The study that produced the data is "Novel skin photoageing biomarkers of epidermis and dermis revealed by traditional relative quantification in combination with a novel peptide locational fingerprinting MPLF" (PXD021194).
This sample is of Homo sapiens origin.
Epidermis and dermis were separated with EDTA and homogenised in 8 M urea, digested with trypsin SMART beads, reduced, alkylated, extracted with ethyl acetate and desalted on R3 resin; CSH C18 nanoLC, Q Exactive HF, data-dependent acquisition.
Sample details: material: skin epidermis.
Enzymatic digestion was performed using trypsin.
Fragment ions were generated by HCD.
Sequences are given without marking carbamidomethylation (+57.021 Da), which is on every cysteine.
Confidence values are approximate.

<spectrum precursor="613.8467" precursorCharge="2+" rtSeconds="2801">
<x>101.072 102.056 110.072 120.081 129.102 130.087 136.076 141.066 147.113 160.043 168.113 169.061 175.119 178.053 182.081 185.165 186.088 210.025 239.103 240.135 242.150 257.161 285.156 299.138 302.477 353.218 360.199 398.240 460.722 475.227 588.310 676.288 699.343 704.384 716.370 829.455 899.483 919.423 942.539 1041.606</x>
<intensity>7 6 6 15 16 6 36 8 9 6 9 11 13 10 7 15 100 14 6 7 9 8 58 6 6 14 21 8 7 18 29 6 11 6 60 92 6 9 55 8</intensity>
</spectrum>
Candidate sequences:
* ANVILQIDNAR, probability 50%
* ANVLLQIDNAR, probability 50%
These differ only by I and L, which have the same mass.
Ions assigned, taking the likeliest candidate:
imm. Q 101.072
b2-NH3 169.061
y1 175.119
b2 186.088
int. LQ 242.150
a3 257.161
b3 285.156
y3 360.199
b4 398.240
y4 475.227
y5 588.310
y6-NH3 699.343
y6 716.370
y7 829.455
y8 942.539
y9 1041.606